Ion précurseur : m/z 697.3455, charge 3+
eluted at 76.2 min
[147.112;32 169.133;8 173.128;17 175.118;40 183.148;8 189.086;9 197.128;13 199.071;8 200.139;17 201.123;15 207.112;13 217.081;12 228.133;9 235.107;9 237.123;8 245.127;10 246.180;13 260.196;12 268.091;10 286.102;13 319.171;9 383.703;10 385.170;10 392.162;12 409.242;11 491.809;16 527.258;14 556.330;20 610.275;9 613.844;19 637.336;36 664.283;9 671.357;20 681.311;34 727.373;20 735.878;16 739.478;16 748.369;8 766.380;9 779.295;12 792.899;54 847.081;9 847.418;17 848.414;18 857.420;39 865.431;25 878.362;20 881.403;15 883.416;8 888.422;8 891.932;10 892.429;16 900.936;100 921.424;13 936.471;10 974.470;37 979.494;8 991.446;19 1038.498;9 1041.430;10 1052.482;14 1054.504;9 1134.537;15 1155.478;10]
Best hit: AAFSENEDDESRPAVALIR [very high, 99%]
Modifications: none
Elemental formula: C88H140N26O33
Matched intensity: 44%
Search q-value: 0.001
Residues whose order the peaks leave open: S11-R12, P13-I18
Labelled peaks: 175.118 is y1 | 739.478 is y7 | 491.809 is y9++ | 556.330 is y10++ | 613.844 is y11++ | 671.357 is y12++ | 735.878 is y13++ | 792.899 is y14++ | 857.420 is y15++ | 900.936 is y16++ | 974.470 is y17++ | 848.414 is y15-H2O++ | 891.932 is y16-H2O++ | 892.429 is y16-NH3++ | 189.086 is SE-CO internal | 199.071 is SE-H2O internal | 207.112 is FS-CO internal | 217.081 is SE internal | 235.107 is FS internal
Probably mixed in: QAHLC(cam)ALAANC(cam)DEPMYVK, 3+, precursor 697.65. Ions: 147.112 is y1 | 246.180 is y2 | 409.242 is y3 | 610.275 is b5 | 637.336 is y5 | 681.311 is b6 | 766.380 is y6 | 865.431 is b8 | 881.403 is y7 | 936.471 is b9 | 1041.430 is y8 | 1155.478 is y9

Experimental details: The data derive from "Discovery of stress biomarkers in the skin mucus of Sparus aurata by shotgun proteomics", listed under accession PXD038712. Organism of origin: Sparus aurata. Sample conditions: material: skin mucus; treatment: hypoxia. Cleaved with trypsin. The mass spectrometer used for acquisition was Q Exactive.